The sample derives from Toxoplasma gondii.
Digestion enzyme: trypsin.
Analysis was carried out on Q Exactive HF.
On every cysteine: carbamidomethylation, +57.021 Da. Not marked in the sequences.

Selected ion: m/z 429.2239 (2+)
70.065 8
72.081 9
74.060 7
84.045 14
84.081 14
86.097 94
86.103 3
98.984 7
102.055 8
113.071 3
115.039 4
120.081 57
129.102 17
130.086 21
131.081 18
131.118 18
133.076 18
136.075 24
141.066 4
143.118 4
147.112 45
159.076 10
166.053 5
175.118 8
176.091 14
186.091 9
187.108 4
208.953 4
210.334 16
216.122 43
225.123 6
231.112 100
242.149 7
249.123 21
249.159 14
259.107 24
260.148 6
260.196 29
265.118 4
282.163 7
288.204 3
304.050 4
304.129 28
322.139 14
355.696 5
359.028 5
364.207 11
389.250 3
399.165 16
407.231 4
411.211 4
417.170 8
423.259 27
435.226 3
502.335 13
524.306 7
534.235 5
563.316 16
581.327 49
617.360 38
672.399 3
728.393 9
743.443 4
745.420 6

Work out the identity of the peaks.
y1 = 147.11, y2 = 260.20, y3 = 423.26, y4 = 524.31, y5 = 581.33, y6 = 728.39, y1-H2O = 129.10, y1-NH3 = 130.09, y5-H2O = 563.32, y5-H2O++ = 282.16, y6-H2O++ = 355.70, b2-H2O = 259.11, a1 = 102.06, a2 = 249.12, internal GT-CO = 131.08, internal GT-H2O = 141.07, internal GT = 159.08, internal TY = 265.12, internal GTY-H2O = 304.13, internal GTY = 322.14, immonium T = 74.06, immonium E-H2O = 84.05, immonium K-NH3 = 84.08, immonium L/I = 86.10, immonium F = 120.08, immonium Y = 136.08

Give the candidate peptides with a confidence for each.
EFGTYIK
Match confidence: 0.99
Not ruled out: none in contention

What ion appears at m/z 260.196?
The ion at m/z 260.196 is y2, corresponding to the last 2 residues (IK), charge 1+.

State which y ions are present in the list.
y1, y2, y3, y4, y5 and y6.

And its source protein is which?
Histamine-releasing factor, putative (TGME49_251680, A0A125YGX4), residues 86 to 92.

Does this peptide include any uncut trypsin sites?
None were missed.